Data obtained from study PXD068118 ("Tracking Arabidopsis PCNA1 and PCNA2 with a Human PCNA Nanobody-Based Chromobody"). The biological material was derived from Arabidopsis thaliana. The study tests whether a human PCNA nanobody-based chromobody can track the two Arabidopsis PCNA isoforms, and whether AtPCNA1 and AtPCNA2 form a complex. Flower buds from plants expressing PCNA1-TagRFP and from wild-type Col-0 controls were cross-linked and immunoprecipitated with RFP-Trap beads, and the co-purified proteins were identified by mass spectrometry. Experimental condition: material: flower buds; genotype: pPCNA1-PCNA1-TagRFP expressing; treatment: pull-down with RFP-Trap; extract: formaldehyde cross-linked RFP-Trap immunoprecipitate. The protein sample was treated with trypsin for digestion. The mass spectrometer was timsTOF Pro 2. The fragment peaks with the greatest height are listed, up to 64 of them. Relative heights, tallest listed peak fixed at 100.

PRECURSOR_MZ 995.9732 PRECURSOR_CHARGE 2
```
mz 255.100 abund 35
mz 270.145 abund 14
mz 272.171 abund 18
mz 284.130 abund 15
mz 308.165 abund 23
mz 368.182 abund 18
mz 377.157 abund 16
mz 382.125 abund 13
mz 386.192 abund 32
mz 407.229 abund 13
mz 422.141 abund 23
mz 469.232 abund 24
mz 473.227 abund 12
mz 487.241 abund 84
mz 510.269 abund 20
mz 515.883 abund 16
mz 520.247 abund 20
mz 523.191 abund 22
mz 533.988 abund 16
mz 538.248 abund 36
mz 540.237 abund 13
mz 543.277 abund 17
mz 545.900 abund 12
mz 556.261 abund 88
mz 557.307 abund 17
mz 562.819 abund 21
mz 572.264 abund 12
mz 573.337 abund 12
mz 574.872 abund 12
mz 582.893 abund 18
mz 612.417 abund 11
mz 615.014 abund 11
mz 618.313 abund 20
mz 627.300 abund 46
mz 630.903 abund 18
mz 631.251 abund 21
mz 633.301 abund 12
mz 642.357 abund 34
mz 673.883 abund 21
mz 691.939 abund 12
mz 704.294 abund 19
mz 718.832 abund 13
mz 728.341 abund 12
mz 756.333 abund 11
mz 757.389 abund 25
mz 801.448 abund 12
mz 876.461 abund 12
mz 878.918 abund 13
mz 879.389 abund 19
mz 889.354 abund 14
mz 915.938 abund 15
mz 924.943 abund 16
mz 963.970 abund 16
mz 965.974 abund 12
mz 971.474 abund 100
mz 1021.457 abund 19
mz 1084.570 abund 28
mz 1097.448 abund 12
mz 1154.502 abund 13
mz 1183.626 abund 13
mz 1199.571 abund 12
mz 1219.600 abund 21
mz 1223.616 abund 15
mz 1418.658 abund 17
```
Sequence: [Acetyl]-TELTSAM[Oxidation]DIDVDEIQPR
Confidence: 99%
Also possible: none found
Modified residues: acetylation on the N-terminus and oxidation on M7; Molecular formula: C82H135N21O34S; Theoretical neutral mass: 1989.9201 Da; Precursor error: +5.9 ppm; Intensity explained: 44%; Backbone bonds with an ion: 8 of 16; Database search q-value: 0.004; Observed mass: 1989.932 Da
Peak assignments: 272.171 -> y2 +PR, 642.357 -> y5 +EIQ, 757.389 -> y6 +D, 971.474 -> y8 +DV, 1084.570 -> y9 +I, 1199.571 -> y10 +D, 386.192 -> b3 +[Acetyl]-TEL, 487.241 -> b4 +T, 915.938 -> y16-NH3^2, 255.100 -> b2-H2O, 368.182 -> b3-H2O, 469.232 -> b4-H2O, 556.261 -> b5-H2O, 627.300 -> b6-H2O, 728.341 -> b7-CH4SO, 889.354 -> b8-H2O, 963.970 -> prec-CH4SO^2